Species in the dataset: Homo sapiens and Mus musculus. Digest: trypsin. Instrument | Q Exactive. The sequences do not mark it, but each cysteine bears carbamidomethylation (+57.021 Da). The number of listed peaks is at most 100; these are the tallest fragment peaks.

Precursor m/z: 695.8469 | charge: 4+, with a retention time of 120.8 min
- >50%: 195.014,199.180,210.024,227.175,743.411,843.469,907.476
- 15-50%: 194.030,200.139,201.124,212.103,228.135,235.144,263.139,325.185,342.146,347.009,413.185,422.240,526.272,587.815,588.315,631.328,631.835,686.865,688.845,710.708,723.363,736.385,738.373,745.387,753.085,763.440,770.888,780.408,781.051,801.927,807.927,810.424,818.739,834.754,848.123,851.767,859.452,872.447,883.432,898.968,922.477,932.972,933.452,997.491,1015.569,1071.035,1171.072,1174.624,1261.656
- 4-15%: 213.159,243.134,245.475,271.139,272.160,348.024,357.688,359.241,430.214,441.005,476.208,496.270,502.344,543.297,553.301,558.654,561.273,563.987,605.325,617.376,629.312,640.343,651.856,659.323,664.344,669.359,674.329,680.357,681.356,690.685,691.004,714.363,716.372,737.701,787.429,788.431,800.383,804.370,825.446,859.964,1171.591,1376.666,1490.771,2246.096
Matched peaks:
- y4, 502.344
- y5 +D, 617.376
- y7 +PE, 843.469
- y7(2+), 422.240
- y10 +PSF, 1174.624
- y10(2+), 587.815
- y11 +S, 1261.656
- y11(2+), 631.328
- y12 +D, 1376.666
- y12(2+), 688.845
- y13(2+) +L, 745.387
- y14(2+) +L, 801.927
- y16(2+) +PN, 907.476
- y16(3+), 605.325
- b2 +QV, 228.135
- b4 +MA, 430.214
- b5 +L, 543.297
- b7 +CT, 804.370
- y13-H2O(2+), 736.385
- y16-NH3(2+), 898.968
- b3-NH3, 342.146
- b4-NH3, 413.185
- b5-NH3, 526.272
- a2, 200.139
- int(PNL), 325.185
- int(PNLLD), 553.301
- int(PEDAKK), 669.359
- y10(2+) 13C, 588.315
- y11(2+) 13C, 631.835
Peptide: QVMALCTYPNLLDSPSFPEDAKKR
Confidence: 0.99
PTMs: only the fixed ones
Molecular formula: C122H194N32O38S2
Monoisotopic mass: 2779.3673 Da
Mass error: -3.2 ppm
Bonds covered: 13 of 23
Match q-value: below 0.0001
Protein match: Alanine aminotransferase 2 (GPT2, Q8TD30)
Taxon: Homo sapiens
Order taken from the database: Q1-V2, M3-A4, C6-T7, P9-N10, P15-F17, P18-E19, A21-R24